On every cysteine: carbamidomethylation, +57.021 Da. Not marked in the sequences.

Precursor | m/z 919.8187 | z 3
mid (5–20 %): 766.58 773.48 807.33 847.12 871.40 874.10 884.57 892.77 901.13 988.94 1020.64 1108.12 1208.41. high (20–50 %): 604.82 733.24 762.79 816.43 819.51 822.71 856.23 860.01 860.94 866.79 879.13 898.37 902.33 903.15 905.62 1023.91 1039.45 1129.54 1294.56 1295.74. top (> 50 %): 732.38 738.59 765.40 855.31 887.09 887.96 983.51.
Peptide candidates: {"QVEALGLATGVSPAPGTPSPPPAATVTDR": 0.90}
PTMs: none
Formula: C120H197N33O41
Precursor error: -0.1 ppm
Matched intensity: 24%
Fragment ions: 1208.41 (y(12)), 604.82 (y(12)^2), 732.38 (y(15)^2), 816.43 (y(17)^2), 860.01 (y(18)^2), 988.94 (y(21)^2), 1023.91 (y(22)^2), 1039.45 (b(11)), 1294.56 (b(14)), 1295.74 (b(14) iso1)

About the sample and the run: Proteolysis was carried out with trypsin. Fragmentation was carried out by CID. Fragment masses are of low resolution, good to about 0.5 m/z.